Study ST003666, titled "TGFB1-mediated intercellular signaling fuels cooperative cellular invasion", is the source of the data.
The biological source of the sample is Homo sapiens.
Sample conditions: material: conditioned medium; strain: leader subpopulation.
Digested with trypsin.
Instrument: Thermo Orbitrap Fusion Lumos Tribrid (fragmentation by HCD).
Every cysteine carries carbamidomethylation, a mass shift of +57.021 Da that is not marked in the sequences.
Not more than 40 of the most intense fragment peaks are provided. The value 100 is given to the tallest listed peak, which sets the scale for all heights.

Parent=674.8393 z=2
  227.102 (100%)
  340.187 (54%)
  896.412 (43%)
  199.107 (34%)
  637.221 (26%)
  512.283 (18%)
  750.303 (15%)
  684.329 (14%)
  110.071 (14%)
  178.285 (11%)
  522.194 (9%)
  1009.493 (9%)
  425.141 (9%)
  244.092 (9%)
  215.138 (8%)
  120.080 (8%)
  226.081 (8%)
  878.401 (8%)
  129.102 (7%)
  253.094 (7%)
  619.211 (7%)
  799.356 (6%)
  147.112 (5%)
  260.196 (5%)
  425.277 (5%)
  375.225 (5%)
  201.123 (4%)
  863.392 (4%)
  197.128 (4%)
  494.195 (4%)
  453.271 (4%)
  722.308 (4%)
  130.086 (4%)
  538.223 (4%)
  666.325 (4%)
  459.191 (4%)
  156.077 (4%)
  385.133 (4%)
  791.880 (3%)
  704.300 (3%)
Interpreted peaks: 147.112 = y1 | 260.196 = y2 | 375.225 = y3 | 512.283 = y4 | 684.329 = y6 | 799.356 = y7 | 896.412 = y8 | 1009.493 = y9 | 227.102 = b2 | 340.187 = b3 | 453.271 = b4 | 129.102 = y1-H2O | 130.086 = y1-NH3 | 878.401 = y8-H2O | 199.107 = a2 | 425.277 = a4 | 666.325 = precursor-NH3²⁺ | 253.094 = DH internal | 385.133 = PDGD internal | 425.141 = DGDH internal | 522.194 = PDGDH internal | 637.221 = PDGDHD internal | 110.071 = immonium H
Best candidate: PEILPDGDHDLK
Confidence: high
Close rivals: nothing close
PTMs: none; Elemental formula: C59H93N15O21; Calculated monoisotopic mass: 1347.6670 Da; Precursor mass error: -2.2 ppm; Observed mass: 1347.664 Da; Cleavage: one end was not made by the enzyme